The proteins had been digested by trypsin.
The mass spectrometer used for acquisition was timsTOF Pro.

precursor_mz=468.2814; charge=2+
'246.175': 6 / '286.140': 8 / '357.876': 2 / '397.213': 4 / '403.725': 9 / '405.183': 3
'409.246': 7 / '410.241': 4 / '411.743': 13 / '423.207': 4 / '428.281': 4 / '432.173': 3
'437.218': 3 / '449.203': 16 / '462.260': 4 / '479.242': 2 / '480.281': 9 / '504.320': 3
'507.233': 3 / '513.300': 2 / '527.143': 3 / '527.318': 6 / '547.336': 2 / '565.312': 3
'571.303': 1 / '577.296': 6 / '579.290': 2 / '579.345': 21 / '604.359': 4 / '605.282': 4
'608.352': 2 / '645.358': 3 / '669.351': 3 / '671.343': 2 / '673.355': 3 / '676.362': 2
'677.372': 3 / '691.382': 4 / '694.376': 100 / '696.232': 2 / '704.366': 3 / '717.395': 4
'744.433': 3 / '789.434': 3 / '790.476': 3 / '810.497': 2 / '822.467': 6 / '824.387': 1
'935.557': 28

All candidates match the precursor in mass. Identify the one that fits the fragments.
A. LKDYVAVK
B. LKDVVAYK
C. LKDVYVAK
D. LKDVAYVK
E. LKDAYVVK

Option D, LKDVAYVK. For the b and y ions, the match counts are 4 for A, 5 for B, 5 for C, 7 for D and 4 for E.

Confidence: very high, 99%
Assignments:
| m/z | ion |
|---|---|
| 286.140 | int DVA |
| 409.246 | y(3) |
| 411.743 | y(7)++ |
| 449.203 | int DVAY |
| 480.281 | y(4) |
| 527.318 | b(5) |
| 579.345 | y(5) |
| 673.355 | b(6)-NH3 |
| 676.362 | y(6)-H2O |
| 694.376 | y(6) |
| 822.467 | y(7) |
| 935.557 | parent |